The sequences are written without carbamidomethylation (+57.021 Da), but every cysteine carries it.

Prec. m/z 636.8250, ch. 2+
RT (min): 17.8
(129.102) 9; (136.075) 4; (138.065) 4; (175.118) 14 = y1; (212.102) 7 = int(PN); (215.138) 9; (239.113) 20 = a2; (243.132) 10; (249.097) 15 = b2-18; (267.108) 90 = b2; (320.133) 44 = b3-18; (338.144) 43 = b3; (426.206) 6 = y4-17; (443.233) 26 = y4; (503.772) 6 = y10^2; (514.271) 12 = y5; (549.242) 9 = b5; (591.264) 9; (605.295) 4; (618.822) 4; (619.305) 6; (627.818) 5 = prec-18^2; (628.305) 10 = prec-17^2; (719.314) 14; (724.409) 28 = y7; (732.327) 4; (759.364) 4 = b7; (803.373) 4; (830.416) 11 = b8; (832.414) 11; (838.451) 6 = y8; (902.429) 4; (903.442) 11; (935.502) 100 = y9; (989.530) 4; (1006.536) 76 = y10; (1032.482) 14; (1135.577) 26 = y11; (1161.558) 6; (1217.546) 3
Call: HEAPNPLAPGNR
ID confidence: 0.99
Other possibilities: none
Modified residues: none | Monoisotopic mass: 1271.6371 Da | Precursor mass error: -1.3 ppm | Bonds covered: 8 of 11 | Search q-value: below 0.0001 | Protein match: Histone-lysine N-methyltransferase met-2 (met-2, P34544) | Precursor neutral mass: 1271.635 Da

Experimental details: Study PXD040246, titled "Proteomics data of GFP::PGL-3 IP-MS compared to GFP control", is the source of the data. The sample analysed here came from Caenorhabditis elegans. Sample details: material: embryos; treatment: heat stress (26 °C); extract: GFP-Trap immunoprecipitation. The sample was digested using trypsin. Acquired on Orbitrap Exploris 480 with HCD.